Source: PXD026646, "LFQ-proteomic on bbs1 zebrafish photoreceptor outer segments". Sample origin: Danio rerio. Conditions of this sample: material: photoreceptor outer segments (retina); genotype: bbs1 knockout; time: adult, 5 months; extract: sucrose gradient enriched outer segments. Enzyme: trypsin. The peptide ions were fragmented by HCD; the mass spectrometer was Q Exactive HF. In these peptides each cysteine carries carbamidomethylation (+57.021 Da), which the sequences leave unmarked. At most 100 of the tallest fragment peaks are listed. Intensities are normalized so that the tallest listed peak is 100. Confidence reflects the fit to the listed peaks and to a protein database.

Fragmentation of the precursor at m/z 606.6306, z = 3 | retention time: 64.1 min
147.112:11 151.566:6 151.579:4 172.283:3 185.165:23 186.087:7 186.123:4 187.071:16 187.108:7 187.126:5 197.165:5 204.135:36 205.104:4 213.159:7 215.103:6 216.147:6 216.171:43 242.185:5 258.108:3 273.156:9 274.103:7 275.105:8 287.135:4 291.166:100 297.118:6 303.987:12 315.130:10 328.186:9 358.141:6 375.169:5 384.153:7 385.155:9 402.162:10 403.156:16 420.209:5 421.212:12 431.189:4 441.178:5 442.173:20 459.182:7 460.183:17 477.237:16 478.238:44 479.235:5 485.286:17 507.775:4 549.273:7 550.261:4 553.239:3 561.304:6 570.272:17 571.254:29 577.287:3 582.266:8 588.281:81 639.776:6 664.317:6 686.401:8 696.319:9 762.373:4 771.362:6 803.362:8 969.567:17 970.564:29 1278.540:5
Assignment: LVDVLDSGDAAHLAM(ox)M(ox)K 0.99
Mods: oxidation on M15 and oxidation on M16
Elemental formula: C76H128N20O27S2
Calculated monoisotopic mass: 1816.8699 Da
Error: +0.0 ppm
Backbone bonds with an ion: 8 of 16
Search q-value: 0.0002
Source protein: glycogenin glucosyltransferase (gyg1b, Q6IQP1)
Protein positions: 61-77
Species: Danio rerio
Neutral mass: 1816.870 Da
Peak identities: y1 (147.112), y3 (441.178), y6 (762.373), y11++ (582.266), y12 (1278.540), y12++ (639.776), y13++ (696.319), y15++ (803.362), b2 (213.159), b3 (328.186), y5-CH4SO (561.304), y11-CH4SO++ (550.261), y13-CH4SO++ (664.317), y15-CH4SO++ (771.362), b12-H2O++ (588.281), a2 (185.165), internal DAA (258.108), internal GDAA (315.130)